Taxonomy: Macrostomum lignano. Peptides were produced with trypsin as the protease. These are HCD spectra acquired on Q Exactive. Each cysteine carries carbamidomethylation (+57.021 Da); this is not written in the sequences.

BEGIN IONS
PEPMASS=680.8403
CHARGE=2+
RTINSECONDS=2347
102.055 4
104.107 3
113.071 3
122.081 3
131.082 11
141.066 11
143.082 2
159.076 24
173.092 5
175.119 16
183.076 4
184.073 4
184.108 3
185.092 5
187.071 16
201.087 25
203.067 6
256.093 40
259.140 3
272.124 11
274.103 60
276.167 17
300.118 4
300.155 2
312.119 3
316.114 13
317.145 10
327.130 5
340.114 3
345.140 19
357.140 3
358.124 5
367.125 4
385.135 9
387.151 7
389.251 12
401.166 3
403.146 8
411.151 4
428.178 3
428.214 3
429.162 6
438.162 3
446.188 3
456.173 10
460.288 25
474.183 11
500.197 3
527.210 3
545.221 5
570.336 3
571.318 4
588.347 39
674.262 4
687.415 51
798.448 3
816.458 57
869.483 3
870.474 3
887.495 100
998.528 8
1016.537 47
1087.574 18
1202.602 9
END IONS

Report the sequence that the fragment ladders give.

The precursor appears at m/z 680.8403 with charge 2+; its neutral mass is 1359.666 Da.

For the y series, read from the C-terminus and start from water plus a proton (19.018):
y1 175.119: +156.101 = R
y2 276.167: +101.048 = T
y3 389.251: +113.084 = L/I
y4 460.288: +71.037 = A
y5 588.347: +128.059 = Q
y6 687.415: +99.068 = V
y7 816.458: +129.043 = E
y8 887.495: +71.037 = A
y9 1016.537: +129.042 = E
y10 1087.574: +71.037 = A
y11 1202.602: +115.028 = D
Intact peptide (MH+) less the final y ion: 158.07 = a gap (could be A + S, or G + T, in either order)

b series from the N-terminal end, starting value H+ (1.007):
b2 159.076: +158.069 = a gap (could be A + S, or G + T, in either order)
b3 274.103: +115.027 = D
b4 345.140: +71.037 = A
b5 474.183: +129.043 = E
b6 545.221: +71.038 = A
b7 674.262: +129.041 = E

So far the sequence reads [158.069 Da]DAEAEVQALTR, with masses in place of the unread parts. L = Leu or Ile.

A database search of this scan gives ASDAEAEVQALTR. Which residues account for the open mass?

158.069 = AS (calculated 158.069)
Calculated mass 1359.663 Da; observed 1359.666 Da.

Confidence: near certain, 99%
Fragment assignments: 102.06 (immonium E), 131.08 (a2), 141.07 (b2-H2O), 159.08 (b2), 173.09 (AE-CO internal), 175.12 (y1), 183.08 (AE-H2O internal), 187.07 (DA internal), 201.09 (AE internal), 203.07 (SD internal), 256.09 (b3-H2O), 259.14 (y2-NH3), 272.12 (AEA internal), 274.10 (b3), 276.17 (y2), 300.16 (AEV internal), 316.11 (DAE internal), 317.15 (a4), 327.13 (b4-H2O), 345.14 (b4), 387.15 (DAEA internal), 389.25 (y3), 401.17 (AEAE internal), 403.15 (SDAE internal), 428.21 (AEVQ internal), 446.19 (a5), 456.17 (b5-H2O), 460.29 (y4), 474.18 (b5), 527.21 (b6-H2O), 545.22 (b6), 570.34 (y5-H2O), 571.32 (y5-NH3), 588.35 (y5), 674.26 (b7), 687.42 (y6), 798.45 (y7-H2O), 816.46 (y7), 869.48 (y8-H2O), 870.47 (y8-NH3), 887.50 (y8), 998.53 (y9-H2O), 1016.54 (y9), 1087.57 (y10), 1202.60 (y11)